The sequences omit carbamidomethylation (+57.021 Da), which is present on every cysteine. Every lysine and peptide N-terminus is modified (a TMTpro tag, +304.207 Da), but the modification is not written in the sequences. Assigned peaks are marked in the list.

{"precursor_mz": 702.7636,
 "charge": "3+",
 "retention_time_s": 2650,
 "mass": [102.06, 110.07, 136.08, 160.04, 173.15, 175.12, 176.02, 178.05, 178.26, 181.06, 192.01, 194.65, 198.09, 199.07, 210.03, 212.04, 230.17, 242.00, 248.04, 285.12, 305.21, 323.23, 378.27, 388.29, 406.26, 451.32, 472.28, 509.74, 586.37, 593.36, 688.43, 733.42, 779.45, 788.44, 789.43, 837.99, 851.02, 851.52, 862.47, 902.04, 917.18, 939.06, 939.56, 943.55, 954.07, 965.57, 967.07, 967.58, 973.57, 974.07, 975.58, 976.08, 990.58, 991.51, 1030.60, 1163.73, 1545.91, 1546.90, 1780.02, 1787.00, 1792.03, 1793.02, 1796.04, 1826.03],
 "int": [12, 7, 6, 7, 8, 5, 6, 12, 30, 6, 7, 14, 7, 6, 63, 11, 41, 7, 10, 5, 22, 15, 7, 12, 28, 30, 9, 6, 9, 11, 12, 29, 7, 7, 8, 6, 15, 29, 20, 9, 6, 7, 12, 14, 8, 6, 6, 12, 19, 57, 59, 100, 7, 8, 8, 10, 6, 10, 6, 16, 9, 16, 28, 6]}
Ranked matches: no peptide assigned

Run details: Sample source (organism): Mus musculus. Sample details: material: heart. Enzyme: trypsin. Instrument = Orbitrap Fusion Lumos; fragmentation = HCD.